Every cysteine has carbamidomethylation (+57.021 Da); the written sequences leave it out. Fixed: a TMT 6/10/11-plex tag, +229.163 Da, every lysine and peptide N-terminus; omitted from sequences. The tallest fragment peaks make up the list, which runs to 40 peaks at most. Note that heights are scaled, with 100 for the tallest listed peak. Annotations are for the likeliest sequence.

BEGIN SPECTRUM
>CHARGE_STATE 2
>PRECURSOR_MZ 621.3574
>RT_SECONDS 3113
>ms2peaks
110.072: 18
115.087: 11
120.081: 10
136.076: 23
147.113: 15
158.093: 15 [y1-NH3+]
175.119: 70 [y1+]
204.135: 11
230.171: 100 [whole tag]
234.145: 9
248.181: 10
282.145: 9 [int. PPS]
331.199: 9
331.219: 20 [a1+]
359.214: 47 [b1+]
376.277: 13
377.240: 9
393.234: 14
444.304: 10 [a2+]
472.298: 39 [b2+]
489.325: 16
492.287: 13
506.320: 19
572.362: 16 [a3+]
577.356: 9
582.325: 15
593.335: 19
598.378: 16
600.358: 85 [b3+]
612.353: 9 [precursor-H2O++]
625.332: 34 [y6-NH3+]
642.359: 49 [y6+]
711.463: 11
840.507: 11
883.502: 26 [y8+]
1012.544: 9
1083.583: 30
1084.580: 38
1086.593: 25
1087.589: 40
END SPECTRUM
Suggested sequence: ELQPPSSVR 0.99
Precursor mass error: +1.9 ppm; Explained intensity: 56%; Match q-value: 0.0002; Residues the ladder does not order: P4-V8

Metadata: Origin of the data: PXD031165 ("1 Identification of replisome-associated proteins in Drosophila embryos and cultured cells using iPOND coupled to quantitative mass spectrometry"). This one is from Drosophila melanogaster. Proteins were proteolysed with trypsin. Fragmentation: HCD.